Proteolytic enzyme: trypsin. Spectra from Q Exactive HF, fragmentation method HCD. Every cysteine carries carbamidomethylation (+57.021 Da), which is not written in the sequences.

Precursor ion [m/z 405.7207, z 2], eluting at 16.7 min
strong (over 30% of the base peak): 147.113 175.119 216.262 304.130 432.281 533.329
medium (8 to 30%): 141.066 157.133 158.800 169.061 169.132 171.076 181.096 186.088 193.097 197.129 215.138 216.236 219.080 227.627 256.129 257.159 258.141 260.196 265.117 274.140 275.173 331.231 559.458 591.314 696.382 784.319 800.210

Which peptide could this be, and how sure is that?
GGYTTALK (99%)

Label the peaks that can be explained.
147.113 y1, 256.129 int TTA-H2O, 260.196 y2, 274.140 int TTA, 331.231 y3, 432.281 y4, 533.329 y5, 696.382 y6

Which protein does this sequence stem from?
Superkiller complex protein 3 (SKIC3, A0A3Q1M8Y4), residues 821 to 828.

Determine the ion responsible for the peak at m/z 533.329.
m/z 533.329: y5, the last 5 residues (TTALK), charge 1+.

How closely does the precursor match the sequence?
Expected m/z 405.7214; deviation -1.8 ppm.